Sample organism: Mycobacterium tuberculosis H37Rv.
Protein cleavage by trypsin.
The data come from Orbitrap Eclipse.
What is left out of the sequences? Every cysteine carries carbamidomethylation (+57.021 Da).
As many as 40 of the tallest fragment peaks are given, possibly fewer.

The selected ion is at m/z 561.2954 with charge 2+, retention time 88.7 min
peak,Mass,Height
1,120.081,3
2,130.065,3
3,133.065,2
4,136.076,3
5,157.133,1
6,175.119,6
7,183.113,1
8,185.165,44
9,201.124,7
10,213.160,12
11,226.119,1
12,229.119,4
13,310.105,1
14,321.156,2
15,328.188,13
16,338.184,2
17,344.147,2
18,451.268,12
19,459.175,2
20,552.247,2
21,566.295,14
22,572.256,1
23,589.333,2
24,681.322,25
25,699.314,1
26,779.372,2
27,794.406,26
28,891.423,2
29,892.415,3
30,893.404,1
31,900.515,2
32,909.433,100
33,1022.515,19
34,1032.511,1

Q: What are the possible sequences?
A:
* VLDIDDLYR, almost certain

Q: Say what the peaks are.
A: 136.076 is Y immonium, 175.119 is y1, 185.165 is a2, 201.124 is internal-LD-28, 213.160 is b2, 229.119 is internal-LD, 321.156 is y2-17, 328.188 is b3, 338.184 is y2, 344.147 is internal-DID, 451.268 is y3, 459.175 is internal-DIDD, 566.295 is y4, 681.322 is y5, 794.406 is y6, 891.423 is y7-18, 909.433 is y7, 1022.515 is y8

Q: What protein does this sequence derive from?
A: 2-oxoadipate dioxygenase/decarboxylase (Rv3292, P9WL01), residues 230 to 238.

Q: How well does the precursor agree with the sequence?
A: theoretical_mz=561.2955; error=-0.2 ppm.

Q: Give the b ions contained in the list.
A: b2 and b3.